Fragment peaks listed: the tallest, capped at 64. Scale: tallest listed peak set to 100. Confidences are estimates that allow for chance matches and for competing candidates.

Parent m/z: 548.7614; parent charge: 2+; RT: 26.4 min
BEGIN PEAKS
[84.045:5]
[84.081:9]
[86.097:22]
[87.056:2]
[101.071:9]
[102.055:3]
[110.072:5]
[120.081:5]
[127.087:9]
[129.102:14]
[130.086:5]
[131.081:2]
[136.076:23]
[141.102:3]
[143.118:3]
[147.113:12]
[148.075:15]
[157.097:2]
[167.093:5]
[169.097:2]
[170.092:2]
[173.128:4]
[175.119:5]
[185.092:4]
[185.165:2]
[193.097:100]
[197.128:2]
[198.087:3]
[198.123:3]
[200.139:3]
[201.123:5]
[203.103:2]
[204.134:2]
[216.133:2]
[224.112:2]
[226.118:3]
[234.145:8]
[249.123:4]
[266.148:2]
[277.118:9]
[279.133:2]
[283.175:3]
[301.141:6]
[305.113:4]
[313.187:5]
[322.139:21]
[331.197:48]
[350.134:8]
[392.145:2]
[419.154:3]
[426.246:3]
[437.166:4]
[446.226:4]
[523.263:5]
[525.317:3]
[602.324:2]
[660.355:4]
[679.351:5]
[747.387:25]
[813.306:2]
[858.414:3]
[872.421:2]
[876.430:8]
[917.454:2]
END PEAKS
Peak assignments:
ion	m/z
y1	147.113
y2	234.145
y3	331.197
y4	446.226
y6	660.355
y7	747.387
y8	876.430
b2	350.134
b3	437.166
y1-H2O	129.102
y1-NH3	130.086
y2-H2O	216.133
y3-H2O	313.187
y8-H2O	858.414
b3-H2O	419.154
a1	193.097
a2	322.139
internal-PS-CO	157.097
internal-SL-CO	173.128
internal-PS	185.092
internal-SL	201.123
imm(E-H2O)	84.045
imm(K-NH3)	84.081
imm(L/I)	86.097
imm(E)	102.055
imm(Y)	136.076
Peptide candidates:
* (+57.02)-YESLTDPSK 0.85
Modified residues: carbamidomethylation on the N-terminus
Calculated monoisotopic mass: 1095.5084 Da
Matched intensity: 70%
Bonds covered: 7 of 8
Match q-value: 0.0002
Neutral mass: 1095.508 Da

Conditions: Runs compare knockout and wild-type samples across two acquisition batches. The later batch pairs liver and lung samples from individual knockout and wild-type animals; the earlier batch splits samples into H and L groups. Digested with trypsin. Fragmentation mode: HCD.